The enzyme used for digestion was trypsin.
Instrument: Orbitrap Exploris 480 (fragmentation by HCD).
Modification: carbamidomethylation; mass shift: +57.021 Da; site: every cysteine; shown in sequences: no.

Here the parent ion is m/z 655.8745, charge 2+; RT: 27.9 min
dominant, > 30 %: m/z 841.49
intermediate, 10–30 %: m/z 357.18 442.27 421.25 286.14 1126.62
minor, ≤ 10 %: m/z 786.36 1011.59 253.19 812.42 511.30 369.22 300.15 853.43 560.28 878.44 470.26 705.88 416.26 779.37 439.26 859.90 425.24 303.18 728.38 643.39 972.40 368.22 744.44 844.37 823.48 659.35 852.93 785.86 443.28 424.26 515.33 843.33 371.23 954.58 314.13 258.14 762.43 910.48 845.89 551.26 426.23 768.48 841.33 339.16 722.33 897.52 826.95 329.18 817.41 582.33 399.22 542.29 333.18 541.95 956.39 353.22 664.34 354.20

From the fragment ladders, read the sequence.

The precursor at m/z 655.8745, charge 2+, has a neutral mass of 1309.734 Da.

In the y series, reading runs from the C-terminus and begins at water plus a proton (19.018):
y 303.18: +284.16 = a gap that could be Q + R
y 416.26: +113.08 = L/I
y 515.33: +99.07 = V
y 643.39: +128.06 = Q
y 744.44: +101.05 = T
y 841.49: +97.05 = P
y 954.58: +113.09 = L/I
y 1011.59: +57.01 = G
y 1126.62: +115.03 = D
Delta (MH+ - last y): 184.12 = a gap that could be A + L/I

b fragments, read from the N-terminus, starting with one proton (1.007):
b 300.15: +299.14 = a gap that this step does not resolve
b 357.18: +57.03 = G
b 470.26: +113.08 = L/I

So far the sequence reads [184.12]DGLPTQVL[284.16], with masses in place of the unread parts. Any L could be I.

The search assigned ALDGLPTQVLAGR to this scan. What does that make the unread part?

AL accounts for the 184.12 gap (calc. 184.121).
AGR accounts for the 284.16 gap (calc. 284.160).
Whole peptide: calculated 1309.735 Da, measured 1309.734.

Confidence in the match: almost certain
Fragment ions: 303.18 = y3 | 416.26 = y4 | 515.33 = y5 | 643.39 = y6 | 744.44 = y7 | 841.49 = y8 | 421.25 = y8²⁺ | 954.58 = y9 | 1011.59 = y10 | 1126.62 = y11 | 300.15 = b3 | 357.18 = b4 | 470.26 = b5 | 823.48 = y8-H2O | 339.16 = b4-H2O | 329.18 = a4 | 442.27 = a5 | 286.14 = internal LDG | 399.22 = internal LDGL | 426.23 = internal PTQV